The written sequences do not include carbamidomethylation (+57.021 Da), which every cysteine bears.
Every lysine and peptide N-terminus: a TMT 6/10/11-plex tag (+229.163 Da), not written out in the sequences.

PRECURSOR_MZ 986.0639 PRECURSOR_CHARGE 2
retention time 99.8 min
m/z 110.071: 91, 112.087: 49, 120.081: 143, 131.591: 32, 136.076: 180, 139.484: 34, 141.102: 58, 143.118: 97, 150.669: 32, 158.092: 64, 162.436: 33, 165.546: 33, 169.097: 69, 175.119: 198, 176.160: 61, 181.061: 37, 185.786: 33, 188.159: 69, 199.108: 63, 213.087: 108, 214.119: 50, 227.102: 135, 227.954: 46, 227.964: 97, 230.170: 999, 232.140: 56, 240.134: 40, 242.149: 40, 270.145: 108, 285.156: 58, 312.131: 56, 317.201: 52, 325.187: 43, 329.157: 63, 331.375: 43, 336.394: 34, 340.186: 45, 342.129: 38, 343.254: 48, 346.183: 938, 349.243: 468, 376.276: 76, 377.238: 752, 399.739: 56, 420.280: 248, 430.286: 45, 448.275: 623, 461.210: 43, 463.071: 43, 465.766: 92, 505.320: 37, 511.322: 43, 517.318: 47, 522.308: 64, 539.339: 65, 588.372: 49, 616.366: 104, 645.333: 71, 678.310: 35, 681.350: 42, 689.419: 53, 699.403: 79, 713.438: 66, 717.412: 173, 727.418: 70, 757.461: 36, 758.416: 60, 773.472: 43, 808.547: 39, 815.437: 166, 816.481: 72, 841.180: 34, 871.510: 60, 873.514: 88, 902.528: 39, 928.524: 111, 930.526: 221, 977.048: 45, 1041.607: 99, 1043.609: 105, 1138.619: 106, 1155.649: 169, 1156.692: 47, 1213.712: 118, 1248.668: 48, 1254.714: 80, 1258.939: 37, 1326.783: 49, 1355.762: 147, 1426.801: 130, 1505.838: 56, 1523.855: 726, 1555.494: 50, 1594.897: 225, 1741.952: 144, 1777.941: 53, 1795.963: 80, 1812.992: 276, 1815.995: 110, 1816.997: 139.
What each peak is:
imm R-NH3	112.087
imm F	120.081
int. AP-CO	141.102
y1-NH3	158.092
int. AP	169.097
y1	175.119
int. VN	214.119
cleaved tag	230.170
y2	232.140
int. APA	240.134
int. PAT	270.145
y3-NH3	329.157
y3	346.183
a1	349.243
b1	377.238
a2	420.280
b2	448.275
y4	461.210
a4	588.372
b4	616.366
y6	645.333
a5	689.419
b5-H2O	699.403
b5	717.412
y7	758.416
y8	815.437
b6	816.481
a7	902.528
y9	928.524
b7	930.526
y10	1041.607
b8	1043.609
y11-NH3	1138.619
y11	1155.649
b9	1156.692
b10	1213.712
y12	1254.714
y13	1355.762
y14	1426.801
y15-H2O	1505.838
y15	1523.855
y16	1594.897
Best candidate: FAPATVNLLGLLADNGR (0.99)
Mods: only the fixed ones; Theoretical neutral mass: 1970.1152 Da; Bonds covered: 15 of 16; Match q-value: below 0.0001; Neutral mass: 1970.113 Da

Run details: In terms of species, the sample is from Drosophila melanogaster. The proteins underwent trypsin digestion. Acquired on Orbitrap Fusion with HCD.